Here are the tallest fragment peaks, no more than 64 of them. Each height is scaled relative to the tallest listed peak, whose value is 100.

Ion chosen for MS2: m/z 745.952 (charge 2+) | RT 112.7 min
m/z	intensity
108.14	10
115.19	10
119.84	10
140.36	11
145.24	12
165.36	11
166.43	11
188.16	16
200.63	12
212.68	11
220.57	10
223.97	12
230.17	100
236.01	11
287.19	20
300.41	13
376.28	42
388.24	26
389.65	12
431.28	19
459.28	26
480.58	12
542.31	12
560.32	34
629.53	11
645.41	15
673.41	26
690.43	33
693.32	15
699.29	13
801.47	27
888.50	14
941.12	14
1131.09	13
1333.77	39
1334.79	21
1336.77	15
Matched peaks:
376.28 → y1
690.43 → y4
287.19 → b1
388.24 → b2
459.28 → b3
560.32 → b4
673.41 → b5
801.47 → b6
888.50 → b7
542.31 → b4-H2O
431.28 → a3
645.41 → a5
230.17 → intact tag
Candidate: [+229.1629]-GTATLQSQVK[+229.1629], probability 99%
Matched intensity: 55% | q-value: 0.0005 | Species: Oryctolagus cuniculus

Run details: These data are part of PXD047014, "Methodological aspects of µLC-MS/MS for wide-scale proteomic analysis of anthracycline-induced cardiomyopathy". The sample derives from Oryctolagus cuniculus. The sample: strain: New Zealand White; material: left ventricular myocardium; tmt channels: daunorubicin-treated and saline control, 3 animals each. Enzymatic digestion was performed using trypsin. The fragmentation method was HCD, and the measurements were made on Q Exactive.